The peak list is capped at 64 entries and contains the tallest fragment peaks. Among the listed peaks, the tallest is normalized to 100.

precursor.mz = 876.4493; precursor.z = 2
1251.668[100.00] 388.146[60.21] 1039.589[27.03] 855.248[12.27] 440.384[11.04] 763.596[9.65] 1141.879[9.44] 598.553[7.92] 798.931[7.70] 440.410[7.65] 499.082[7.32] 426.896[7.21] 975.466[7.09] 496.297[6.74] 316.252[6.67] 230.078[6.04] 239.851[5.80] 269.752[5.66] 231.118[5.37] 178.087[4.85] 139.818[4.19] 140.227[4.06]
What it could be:
- ASNDIPDPVVDVQINR (prob. 0.60)
- another sequence or form (prob. 0.40)
Neutral mass: 1750.884 Da
Marked peaks:
1251.668[100.00](y(11)) 388.146[60.21](b(4)) 1039.589[27.03](y(9)) 855.248[12.27](n/a) 440.384[11.04](n/a) 763.596[9.65](n/a) 1141.879[9.44](n/a) 598.553[7.92](n/a) 798.931[7.70](n/a) 440.410[7.65](n/a) 499.082[7.32](n/a) 426.896[7.21](n/a) 975.466[7.09](n/a) 496.297[6.74](n/a) 316.252[6.67](n/a) 230.078[6.04](internal-ND) 239.851[5.80](n/a) 269.752[5.66](n/a) 231.118[5.37](n/a) 178.087[4.85](n/a) 139.818[4.19](n/a) 140.227[4.06](n/a)

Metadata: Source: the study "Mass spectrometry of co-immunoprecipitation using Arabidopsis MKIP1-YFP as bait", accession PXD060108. The origin of the sample is Arabidopsis thaliana. Sample conditions: strain: Col-0; extract: anti-YFP co-immunoprecipitate. The proteins were cleaved with trypsin. Instrument of acquisition: Q Exactive. Note that fragments of known charge are reported as if singly charged.